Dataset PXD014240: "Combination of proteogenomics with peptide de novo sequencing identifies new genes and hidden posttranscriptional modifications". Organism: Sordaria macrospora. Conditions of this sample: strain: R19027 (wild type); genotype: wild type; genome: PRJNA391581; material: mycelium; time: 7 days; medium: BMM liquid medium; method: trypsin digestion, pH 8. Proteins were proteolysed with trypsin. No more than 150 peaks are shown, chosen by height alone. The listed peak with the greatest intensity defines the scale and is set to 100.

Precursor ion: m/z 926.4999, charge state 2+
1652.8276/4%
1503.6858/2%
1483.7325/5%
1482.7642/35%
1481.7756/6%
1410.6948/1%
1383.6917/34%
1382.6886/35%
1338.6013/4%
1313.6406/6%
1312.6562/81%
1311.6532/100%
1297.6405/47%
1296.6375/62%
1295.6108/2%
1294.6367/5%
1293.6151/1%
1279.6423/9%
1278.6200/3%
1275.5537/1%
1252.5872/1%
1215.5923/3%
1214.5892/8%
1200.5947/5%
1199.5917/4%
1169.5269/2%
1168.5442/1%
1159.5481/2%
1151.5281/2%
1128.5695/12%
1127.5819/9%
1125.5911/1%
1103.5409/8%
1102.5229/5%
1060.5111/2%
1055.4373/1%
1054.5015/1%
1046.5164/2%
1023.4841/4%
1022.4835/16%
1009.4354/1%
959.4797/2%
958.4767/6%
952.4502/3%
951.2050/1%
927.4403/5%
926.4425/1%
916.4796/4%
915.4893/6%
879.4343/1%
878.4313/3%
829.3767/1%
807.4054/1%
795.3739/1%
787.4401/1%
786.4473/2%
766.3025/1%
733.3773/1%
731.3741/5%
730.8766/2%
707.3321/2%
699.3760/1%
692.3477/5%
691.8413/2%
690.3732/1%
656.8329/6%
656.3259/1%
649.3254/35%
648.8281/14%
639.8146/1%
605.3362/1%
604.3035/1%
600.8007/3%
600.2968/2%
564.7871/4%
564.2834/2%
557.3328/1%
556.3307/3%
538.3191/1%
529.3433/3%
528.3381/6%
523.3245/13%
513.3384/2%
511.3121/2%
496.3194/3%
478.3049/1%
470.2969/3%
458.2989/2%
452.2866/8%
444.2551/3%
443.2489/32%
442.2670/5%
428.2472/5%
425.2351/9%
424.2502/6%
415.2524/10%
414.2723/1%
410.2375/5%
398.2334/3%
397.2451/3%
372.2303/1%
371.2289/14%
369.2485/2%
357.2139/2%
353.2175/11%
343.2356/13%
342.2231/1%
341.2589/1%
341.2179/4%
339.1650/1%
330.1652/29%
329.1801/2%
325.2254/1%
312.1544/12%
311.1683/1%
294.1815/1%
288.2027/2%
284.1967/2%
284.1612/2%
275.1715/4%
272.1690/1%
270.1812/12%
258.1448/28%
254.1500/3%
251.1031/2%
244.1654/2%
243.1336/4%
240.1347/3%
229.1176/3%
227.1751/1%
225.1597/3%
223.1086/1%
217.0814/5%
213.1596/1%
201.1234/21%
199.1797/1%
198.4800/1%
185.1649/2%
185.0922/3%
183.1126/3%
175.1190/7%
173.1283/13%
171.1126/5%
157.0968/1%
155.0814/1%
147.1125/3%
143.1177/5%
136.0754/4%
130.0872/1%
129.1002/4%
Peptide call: TVGIVAPSPDEQEQLLR
Estimated probability: 0.90
Elemental formula: C80H134N22O28; Theoretical neutral mass: 1850.9738 Da; Intensity explained: 41%; Cleavages seen: 10 of 16; Protein: Polyketide synthase protein (SMACR_07685, A0A8S8ZY07); Position in protein: 308-324; Residues the ladder does not order: T1-V2, P7-S8, P9-D10, Q12-L15
Matched peaks: a2 (173.1283) | y1 (175.1190) | b2-18 (183.1126) | b2 (201.1234) | b3-18 (240.1347) | b3 (258.1448) | int(VGI) (270.1812) | int(IVA) (284.1967) | y2 (288.2027) | int(GIVA) (341.2179) | int(GIVA)+i (342.2231) | a4 (343.2356) | b4-18 (353.2175) | int(VGIV) (369.2485) | b4 (371.2289) | b4+i (372.2303) | b5-18 (452.2866) | b5 (470.2969) | b6-18 (523.3245) | y9^2 (564.2834) | y11^2 (656.3259) | y6 (786.4473) | y7 (915.4893) | y11-17 (1294.6367) | y11 (1311.6532) | y11+i (1312.6562) | y12 (1382.6886) | y12+i (1383.6917)
Looks chimeric with: LSELIPPGSPEAASLDGAK (2+), giving y1 (147.1125) | y3 (275.1715) | b3 (330.1652) | b4 (443.2489) | b5 (556.3307) | y13 (1199.5917) | y14 (1296.6375)